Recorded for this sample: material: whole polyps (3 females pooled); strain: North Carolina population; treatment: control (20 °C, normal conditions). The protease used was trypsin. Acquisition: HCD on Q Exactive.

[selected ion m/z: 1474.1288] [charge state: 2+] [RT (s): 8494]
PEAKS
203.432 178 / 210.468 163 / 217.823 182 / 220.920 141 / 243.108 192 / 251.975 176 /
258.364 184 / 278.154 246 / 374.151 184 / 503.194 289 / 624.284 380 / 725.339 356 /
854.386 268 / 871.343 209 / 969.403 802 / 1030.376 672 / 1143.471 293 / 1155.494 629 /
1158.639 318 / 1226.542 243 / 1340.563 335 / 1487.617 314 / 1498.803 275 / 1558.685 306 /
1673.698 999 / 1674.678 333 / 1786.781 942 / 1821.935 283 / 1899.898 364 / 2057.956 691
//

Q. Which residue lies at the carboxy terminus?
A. Lysine (K)

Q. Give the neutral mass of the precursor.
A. By the relation M = (m/z − 1.00728) × 2, M is 2946.243 Da.

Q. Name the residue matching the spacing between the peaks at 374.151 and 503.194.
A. A residue mass of 129.043, that of glutamate (E), matches the observed gap of 129.043.

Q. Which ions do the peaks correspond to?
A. y2 278.154; y6 624.284; y7 725.339; y8 854.386; y9 969.403; y10 1155.494; y11 1226.542; y12 1340.563; y13 1487.617; y14 1558.685; y15 1673.698; y16 1786.781; y17 1899.898; y19 2057.956; b3 374.151; b4 503.194; b9-H2O 1030.376; b10-H2O 1143.471; int(NQ) 243.108

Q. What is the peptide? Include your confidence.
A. MNQEEEEGTIIDAFNAWDETGTGMMK, very high

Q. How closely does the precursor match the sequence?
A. Theory gives m/z 1474.1252; the error is then +2.5 ppm.

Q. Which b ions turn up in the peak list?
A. b3 and b4.